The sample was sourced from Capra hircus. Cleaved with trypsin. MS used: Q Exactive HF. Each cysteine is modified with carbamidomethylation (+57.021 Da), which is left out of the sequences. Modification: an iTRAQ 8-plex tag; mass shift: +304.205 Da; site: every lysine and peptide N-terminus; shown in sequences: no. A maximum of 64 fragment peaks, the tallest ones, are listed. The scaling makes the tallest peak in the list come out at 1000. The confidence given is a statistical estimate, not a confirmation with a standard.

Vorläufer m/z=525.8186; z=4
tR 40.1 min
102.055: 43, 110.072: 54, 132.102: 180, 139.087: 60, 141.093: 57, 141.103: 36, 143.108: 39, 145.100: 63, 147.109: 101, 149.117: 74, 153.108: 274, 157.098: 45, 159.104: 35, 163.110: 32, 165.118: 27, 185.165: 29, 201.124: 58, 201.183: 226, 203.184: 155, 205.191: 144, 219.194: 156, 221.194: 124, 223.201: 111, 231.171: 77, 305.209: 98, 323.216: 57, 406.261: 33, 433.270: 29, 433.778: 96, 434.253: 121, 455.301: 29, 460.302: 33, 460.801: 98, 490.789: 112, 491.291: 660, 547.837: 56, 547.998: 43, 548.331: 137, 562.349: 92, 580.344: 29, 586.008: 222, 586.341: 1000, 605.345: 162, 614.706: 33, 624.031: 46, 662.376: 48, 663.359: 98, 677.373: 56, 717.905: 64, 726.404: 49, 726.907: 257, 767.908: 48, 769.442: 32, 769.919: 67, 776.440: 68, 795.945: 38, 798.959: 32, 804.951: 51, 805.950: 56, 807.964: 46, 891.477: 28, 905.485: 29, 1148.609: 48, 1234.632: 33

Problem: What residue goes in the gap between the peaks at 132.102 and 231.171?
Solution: Gap of 99.069 observed, consistent with residue mass 99.068 for valine (V).

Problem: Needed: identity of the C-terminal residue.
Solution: Leucine or isoleucine (L/I).

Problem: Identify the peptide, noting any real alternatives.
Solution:
* EKDIDKDLVI (firm, 99%)

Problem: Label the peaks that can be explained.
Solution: 102.055 E immonium; 132.102 y1; 231.171 y2; 305.209 intact tag; 406.261 a1; 433.778 b2++; 434.253 b1; 491.291 b3++; 547.837 b4++; 547.998 b6+++; 586.341 b7+++; 605.345 b5++; 624.031 b8+++; 663.359 internal DKD; 776.440 internal KDID

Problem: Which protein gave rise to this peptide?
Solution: Follistatin-like domain-containing protein (A0A8C2RLI0), residues 295 to 304 (other genes whose proteins hold it: 1).